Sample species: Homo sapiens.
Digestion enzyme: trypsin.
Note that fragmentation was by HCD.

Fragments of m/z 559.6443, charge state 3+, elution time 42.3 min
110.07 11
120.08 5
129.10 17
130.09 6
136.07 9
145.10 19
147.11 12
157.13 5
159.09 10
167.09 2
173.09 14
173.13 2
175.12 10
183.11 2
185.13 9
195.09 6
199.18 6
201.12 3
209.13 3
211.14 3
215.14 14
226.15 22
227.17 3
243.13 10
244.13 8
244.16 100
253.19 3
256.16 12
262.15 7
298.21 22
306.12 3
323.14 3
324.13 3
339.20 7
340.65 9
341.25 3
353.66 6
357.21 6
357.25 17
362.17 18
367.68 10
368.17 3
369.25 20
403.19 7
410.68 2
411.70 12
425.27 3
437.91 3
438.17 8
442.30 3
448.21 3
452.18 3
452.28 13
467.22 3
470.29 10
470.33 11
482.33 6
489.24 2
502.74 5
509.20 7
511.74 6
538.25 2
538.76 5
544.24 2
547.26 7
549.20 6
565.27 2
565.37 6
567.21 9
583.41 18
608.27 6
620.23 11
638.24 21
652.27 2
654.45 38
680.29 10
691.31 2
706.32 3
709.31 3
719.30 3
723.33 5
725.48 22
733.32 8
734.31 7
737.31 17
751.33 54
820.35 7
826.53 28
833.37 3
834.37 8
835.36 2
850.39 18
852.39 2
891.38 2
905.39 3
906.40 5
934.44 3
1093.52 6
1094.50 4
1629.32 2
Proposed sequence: IEGHQDAVTAALLIPK picked at isotope +1
Confidence in the match: fairly confident, 90%
PTMs: none; Calculated mass: 1674.9305 Da; Bonds covered: 12 of 15; Measured neutral mass: 1675.911 Da (M+1 peak); Order taken from the database: I1-E2, G3-Q5
Marked peaks: 110.07: H immonium, 129.10: y1-18, 130.09: y1-17, 145.10: internal TA-28, 147.11: y1, 157.13: internal AL-28, 167.09: internal GH-28, 173.09: internal TA, 173.13: internal VT-28, 183.11: internal VT-18, 185.13: internal AL, 195.09: internal GH, 199.18: internal LL-28, 201.12: internal VT, 211.14: internal IP, 215.14: a2, 226.15: y2-18, 227.17: internal LL, 243.13: b2, 244.13: internal TAA, 244.16: y2, 256.16: internal AAL, 298.21: internal ALL, 306.12: internal EGH-18, 323.14: internal GHQ, 324.13: internal EGH, 340.65: b6(2+), 357.21: internal TAAL, 357.25: y3, 369.25: internal AALL, 438.17: internal GHQD, 452.18: internal EGHQ, 467.22: b9-18(2+), 470.33: y4, 502.74: b10-18(2+), 511.74: b10(2+), 538.25: b11-18(2+), 538.76: b11-18(2+)+i, 547.26: b11(2+), 565.27: b5, 583.41: y5, 654.45: y6, 680.29: b6, 723.33: a7, 725.48: y7, 733.32: b7-18, 734.31: b7-17, 751.33: b7, 826.53: y8, 833.37: b8-17, 850.39: b8, 1093.52: b11